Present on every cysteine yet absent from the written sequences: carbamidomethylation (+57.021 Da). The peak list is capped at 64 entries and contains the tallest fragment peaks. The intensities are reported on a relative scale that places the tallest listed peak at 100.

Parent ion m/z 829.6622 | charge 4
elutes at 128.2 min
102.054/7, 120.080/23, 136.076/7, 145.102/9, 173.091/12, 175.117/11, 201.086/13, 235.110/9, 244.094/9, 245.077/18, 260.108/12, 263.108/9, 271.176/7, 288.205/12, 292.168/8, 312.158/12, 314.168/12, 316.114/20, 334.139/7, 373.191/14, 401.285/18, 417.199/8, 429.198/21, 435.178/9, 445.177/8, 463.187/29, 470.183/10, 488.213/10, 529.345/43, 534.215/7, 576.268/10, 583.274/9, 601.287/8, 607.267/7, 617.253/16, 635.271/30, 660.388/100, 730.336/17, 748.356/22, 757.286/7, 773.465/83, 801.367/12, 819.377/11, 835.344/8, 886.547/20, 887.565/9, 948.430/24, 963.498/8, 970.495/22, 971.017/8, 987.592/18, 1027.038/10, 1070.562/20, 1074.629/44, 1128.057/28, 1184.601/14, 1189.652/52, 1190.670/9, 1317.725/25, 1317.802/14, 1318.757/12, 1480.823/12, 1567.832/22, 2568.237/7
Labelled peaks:
y1	175.12
y2	288.21
y3	401.29
y4	529.35
y5	660.39
y6	773.47
y7	886.55
y8	987.59
y9	1074.63
y10	1189.65
y12	1480.82
y13	1567.83
y16^2	970.50
y17^2	1027.04
y18^2	1070.56
y19^2	1128.06
y20^2	1184.60
y22	2568.24
b2	173.09
b6	635.27
b7	748.36
b8	819.38
b9	948.43
y2-NH3	271.18
b6-H2O	617.25
b7-H2O	730.34
b8-H2O	801.37
a3	292.17
a6	607.27
internal-EA	201.09
internal-NE	244.09
internal-DE	245.08
internal-MQ	260.11
internal-EAI	314.17
internal-DEA	316.11
internal-AFD	334.14
internal-IMQ	373.19
internal-DSTL	417.20
internal-DEAI	429.20
Imm-E	102.05
Imm-F	120.08
Imm-Y	136.08
Peptide call: TAFDEAIAELDSLNEESYKDSTLIMQLLR
ID confidence: 0.98
Modified residues: none
Monoisotopic mass: 3314.6228 Da
Error: -0.9 ppm
Share of listed intensity explained: 78%
Bonds covered: 21 of 28

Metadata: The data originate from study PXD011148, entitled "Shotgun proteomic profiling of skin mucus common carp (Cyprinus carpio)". This one is from Cyprinus carpio. Conditions of this sample: material: skin mucus; treatment: Ichthyophthirius multifiliis exposure by cohabitation; time: 1 day post-exposure; group: exposed 1 day. Proteolysis: trypsin. Mass spectrometer used: TripleTOF 5600.